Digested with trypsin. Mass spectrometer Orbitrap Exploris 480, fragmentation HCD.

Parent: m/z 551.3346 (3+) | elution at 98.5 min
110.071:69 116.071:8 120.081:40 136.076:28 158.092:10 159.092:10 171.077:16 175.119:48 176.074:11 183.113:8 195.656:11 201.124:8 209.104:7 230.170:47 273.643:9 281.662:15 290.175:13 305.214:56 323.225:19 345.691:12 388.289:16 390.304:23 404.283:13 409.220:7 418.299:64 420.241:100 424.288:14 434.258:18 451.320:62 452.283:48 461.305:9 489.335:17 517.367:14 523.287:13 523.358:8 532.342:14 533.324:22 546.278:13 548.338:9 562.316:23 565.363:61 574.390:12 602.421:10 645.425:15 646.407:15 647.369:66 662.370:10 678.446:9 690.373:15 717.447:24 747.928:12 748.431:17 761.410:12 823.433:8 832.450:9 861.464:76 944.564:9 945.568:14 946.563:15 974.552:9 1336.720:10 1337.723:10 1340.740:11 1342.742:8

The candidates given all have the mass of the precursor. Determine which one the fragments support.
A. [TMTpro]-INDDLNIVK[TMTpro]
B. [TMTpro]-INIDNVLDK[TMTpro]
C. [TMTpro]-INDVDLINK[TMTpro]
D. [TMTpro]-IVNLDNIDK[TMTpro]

The answer is C. Matched b and y ions by option: 4 for A, 4 for B, 8 for C and 3 for D.

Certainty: 0.99
Annotated peaks:
305.214  intact tag
390.304  a_1
418.299  b_1
451.320  y_1
532.342  b_2
548.338  y_2-17
565.363  y_2
647.369  b_3
678.446  y_3
861.464  b_5
974.552  b_6